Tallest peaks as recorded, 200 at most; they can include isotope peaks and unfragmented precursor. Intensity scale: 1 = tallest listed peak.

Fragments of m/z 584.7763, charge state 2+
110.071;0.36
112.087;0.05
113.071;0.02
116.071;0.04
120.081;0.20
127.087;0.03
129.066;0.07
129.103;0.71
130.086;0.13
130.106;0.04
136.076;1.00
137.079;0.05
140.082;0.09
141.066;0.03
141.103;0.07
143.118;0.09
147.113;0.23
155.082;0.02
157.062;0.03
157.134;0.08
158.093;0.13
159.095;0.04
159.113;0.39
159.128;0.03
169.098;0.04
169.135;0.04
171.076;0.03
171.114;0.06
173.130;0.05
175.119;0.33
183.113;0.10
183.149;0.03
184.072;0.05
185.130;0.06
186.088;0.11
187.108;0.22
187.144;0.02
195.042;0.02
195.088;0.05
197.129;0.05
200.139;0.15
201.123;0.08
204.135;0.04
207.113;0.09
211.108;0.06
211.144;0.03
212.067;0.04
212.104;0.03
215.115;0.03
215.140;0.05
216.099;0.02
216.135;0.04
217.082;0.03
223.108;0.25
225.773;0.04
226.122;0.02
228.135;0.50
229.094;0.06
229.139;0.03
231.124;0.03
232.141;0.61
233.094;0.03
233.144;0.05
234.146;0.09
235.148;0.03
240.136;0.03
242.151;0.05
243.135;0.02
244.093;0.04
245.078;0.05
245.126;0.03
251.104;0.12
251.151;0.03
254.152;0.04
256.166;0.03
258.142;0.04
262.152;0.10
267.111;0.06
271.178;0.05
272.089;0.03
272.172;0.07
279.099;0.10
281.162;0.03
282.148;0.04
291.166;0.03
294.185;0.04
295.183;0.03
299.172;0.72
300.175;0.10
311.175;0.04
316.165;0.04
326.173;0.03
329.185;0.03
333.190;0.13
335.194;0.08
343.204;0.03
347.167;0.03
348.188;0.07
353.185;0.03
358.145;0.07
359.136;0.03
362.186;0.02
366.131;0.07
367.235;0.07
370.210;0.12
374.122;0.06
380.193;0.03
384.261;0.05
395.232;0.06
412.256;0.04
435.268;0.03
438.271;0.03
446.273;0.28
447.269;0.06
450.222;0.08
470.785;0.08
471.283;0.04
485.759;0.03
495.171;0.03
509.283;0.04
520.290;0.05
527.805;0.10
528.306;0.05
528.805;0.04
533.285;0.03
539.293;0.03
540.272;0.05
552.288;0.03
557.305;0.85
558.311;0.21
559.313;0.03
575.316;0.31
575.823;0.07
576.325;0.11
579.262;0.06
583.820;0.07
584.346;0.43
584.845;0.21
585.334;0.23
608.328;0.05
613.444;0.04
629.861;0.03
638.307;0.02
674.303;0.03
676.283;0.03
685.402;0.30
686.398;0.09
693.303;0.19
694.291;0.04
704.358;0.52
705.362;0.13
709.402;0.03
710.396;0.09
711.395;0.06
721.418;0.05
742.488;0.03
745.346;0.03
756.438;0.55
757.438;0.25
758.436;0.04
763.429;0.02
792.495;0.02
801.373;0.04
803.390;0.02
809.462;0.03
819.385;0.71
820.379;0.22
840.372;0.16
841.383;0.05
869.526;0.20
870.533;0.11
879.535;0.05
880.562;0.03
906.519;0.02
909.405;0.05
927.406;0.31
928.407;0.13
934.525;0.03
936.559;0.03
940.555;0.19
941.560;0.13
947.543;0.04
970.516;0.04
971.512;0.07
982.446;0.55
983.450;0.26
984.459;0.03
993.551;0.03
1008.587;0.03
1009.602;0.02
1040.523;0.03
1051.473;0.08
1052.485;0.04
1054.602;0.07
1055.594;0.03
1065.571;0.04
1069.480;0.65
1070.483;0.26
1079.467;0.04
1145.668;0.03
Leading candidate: VSYDEELASR (very high)
Molecular formula: C49H77N13O20; Precursor mass error: -2.3 ppm; Matched intensity: 36%; Bond coverage: 9 of 9; Observed mass: 1167.538 Da
Identified fragments:
136.076 → immonium Y
557.305 → y5-H2O
819.385 → y7
1069.480 → y9
982.446 → y8
704.358 → y6
159.113 → a2
175.119 → y1
575.316 → y5
446.273 → y4
1070.483 → y9 isotope
983.450 → y8 isotope
187.108 → b2
558.311 → y5-H2O isotope
333.190 → y3
158.093 → y1-NH3
705.362 → y6 isotope
576.325 → y5 isotope
262.152 → y2
1051.473 → y9-H2O
366.131 → internal SYD
374.122 → internal DEE
137.079 → immonium Y isotope
112.087 → immonium R-NH3
169.098 → b2-H2O
316.165 → y3-NH3
159.095 → y1-NH3 isotope
1052.485 → y9-H2O isotope
801.373 → y7-H2O
245.126 → y2-NH3
559.313 → y5-H2O 2nd isotope
984.459 → y8 2nd isotope
495.171 → internal SYDE

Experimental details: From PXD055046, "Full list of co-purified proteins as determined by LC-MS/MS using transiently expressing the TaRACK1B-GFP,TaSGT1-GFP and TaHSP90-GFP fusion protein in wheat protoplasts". Sample source (organism): Triticum aestivum. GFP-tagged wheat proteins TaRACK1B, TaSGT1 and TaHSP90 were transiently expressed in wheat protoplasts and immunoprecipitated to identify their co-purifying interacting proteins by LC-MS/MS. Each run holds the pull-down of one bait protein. Experimental condition: material: protoplasts; genotype: transient expression of TaSGT1-GFP; treatment: bait TaSGT1-GFP; time: 16 h after transfection; extract: immunoprecipitation eluate. The protease here was trypsin. Fragment ions were generated by HCD.